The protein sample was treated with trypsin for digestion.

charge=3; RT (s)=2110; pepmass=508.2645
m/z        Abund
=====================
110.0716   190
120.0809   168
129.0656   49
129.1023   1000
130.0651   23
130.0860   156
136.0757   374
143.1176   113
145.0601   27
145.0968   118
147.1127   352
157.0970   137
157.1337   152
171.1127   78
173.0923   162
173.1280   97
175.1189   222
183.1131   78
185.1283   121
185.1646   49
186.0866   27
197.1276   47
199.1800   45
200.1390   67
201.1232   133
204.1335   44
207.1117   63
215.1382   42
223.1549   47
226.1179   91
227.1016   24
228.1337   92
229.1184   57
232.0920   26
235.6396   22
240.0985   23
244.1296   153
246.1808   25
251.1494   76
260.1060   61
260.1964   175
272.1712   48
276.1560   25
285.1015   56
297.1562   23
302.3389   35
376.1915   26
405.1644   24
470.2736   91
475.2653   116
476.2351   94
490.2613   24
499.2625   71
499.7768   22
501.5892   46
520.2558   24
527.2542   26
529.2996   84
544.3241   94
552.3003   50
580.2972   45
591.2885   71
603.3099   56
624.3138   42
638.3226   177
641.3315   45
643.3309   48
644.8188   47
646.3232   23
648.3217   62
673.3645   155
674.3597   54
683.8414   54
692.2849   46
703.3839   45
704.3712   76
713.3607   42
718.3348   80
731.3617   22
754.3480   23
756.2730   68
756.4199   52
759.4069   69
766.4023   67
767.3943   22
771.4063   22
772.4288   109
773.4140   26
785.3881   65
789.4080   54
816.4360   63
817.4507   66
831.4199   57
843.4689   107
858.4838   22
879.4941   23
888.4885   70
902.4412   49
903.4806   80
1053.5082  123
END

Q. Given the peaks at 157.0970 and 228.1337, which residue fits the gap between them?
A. The match is alanine (A): gap 71.0367, residue mass 71.0371.

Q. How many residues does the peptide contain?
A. The peptide is 14 residues long.

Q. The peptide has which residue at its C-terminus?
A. The residue is arginine (R).

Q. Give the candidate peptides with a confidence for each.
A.
- GVANKPWEGNPTPR (0.99)

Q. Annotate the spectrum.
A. 175.1189 y1 | 272.1712 y2 | 641.3315 y6 | 648.3217 y11++ | 683.8414 y12++ | 157.0970 b2 | 228.1337 b3 | 470.2736 b5 | 235.6396 b5++ | 1053.5082 b10 | 527.2542 b10++ | 624.3138 y6-NH3 | 129.1023 a2 | 200.1390 a3